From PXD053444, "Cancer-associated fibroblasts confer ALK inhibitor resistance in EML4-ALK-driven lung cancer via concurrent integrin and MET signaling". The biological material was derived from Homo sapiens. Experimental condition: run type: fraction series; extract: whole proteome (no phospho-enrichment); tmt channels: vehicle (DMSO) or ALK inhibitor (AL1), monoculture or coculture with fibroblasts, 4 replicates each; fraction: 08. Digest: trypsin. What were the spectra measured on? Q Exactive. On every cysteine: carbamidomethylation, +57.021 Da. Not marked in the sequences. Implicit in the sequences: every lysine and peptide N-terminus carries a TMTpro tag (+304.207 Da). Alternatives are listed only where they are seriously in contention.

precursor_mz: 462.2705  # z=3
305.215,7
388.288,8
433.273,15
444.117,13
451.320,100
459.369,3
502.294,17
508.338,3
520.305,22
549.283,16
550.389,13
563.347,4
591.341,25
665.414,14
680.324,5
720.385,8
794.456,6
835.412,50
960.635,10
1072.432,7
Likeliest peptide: QSAEDVK
ID confidence: 99%
Other contenders: none
PTMs: only the fixed ones; Molecular formula: C47[13C]14H103N11[15N]4O20; Matched intensity: 81%; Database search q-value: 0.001; Source protein: Laminin subunit beta-1 (LAMB1, P07942); Location: 1681-1687; Species: Homo sapiens; Neutral mass: 1383.790 Da; Residues whose order the peaks leave open: none
Labelled peaks: y1 = 451.32 | y2 = 550.39 | y3 = 665.41 | y4 = 794.46 | b1 = 433.27 | b2 = 520.31 | b3 = 591.34 | b4 = 720.39 | b5 = 835.41 | b2-H2O = 502.29 | a3 = 563.35 | whole tag = 305.22